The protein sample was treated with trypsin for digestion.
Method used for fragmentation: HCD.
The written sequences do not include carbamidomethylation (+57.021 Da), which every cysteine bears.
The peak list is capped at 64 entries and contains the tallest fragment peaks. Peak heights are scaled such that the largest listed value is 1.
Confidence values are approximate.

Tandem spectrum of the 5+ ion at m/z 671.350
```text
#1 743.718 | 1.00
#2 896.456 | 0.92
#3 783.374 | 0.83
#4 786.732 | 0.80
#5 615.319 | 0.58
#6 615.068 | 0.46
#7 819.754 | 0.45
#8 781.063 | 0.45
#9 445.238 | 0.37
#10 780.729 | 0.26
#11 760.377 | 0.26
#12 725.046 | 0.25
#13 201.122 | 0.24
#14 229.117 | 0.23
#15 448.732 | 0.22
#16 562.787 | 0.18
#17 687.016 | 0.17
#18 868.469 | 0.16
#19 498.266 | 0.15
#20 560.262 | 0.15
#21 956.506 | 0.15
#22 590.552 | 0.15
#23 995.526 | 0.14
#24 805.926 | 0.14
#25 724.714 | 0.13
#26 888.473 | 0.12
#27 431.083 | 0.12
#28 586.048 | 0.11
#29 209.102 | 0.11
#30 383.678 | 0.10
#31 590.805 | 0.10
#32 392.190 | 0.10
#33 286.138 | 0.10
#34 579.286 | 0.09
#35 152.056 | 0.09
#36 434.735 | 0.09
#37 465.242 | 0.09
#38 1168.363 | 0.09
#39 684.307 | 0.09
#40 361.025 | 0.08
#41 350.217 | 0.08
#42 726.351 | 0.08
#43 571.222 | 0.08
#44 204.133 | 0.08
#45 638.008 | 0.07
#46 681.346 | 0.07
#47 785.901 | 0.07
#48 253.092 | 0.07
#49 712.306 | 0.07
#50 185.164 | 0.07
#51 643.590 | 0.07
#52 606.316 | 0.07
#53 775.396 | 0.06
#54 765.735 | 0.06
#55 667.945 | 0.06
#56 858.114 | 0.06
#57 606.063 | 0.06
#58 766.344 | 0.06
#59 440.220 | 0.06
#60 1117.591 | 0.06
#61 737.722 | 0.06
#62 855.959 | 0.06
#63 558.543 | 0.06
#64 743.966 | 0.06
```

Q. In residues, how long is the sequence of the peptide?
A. Its length is 32 residues.

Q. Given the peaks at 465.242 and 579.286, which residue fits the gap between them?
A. The gap amounts to 114.044; the matching residue is asparagine (N) at residue mass 114.043.

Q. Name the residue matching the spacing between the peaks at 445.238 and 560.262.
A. Gap of 115.024 observed, consistent with residue mass 115.027 for aspartate (D).

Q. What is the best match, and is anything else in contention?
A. VIHDNFGIVEGLM(ox)TTVHAITATQKTVDGPSGK, 99%

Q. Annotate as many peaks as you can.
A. 185.164 [a2], 201.122 [int. TV], 204.133 [y2], 209.102 [int. HA], 229.117 [int. VE], 253.092 [int. HD], 286.138 [int. VEG], 350.217 [b3], 383.678 [b7-NH3++], 392.190 [b7++], 440.220 [b8-NH3++], 445.238 [y5], 448.732 [b8++], 465.242 [b4], 498.266 [b9++], 560.262 [y6], 562.787 [b10++], 579.286 [b5], 638.008 [y19+++], 667.945 [precursor-NH3^5], 687.016 [y20+++], 724.714 [y21+++], 725.046 [y21+++ 13C], 726.351 [b6], 743.718 [y22+++], 760.377 [y8], 766.344 [b7-NH3], 783.374 [b7], 786.732 [y23+++], 805.926 [y16++], 819.754 [y24+++], 888.473 [y9], 896.456 [b8], 956.506 [y19++], 995.526 [b9]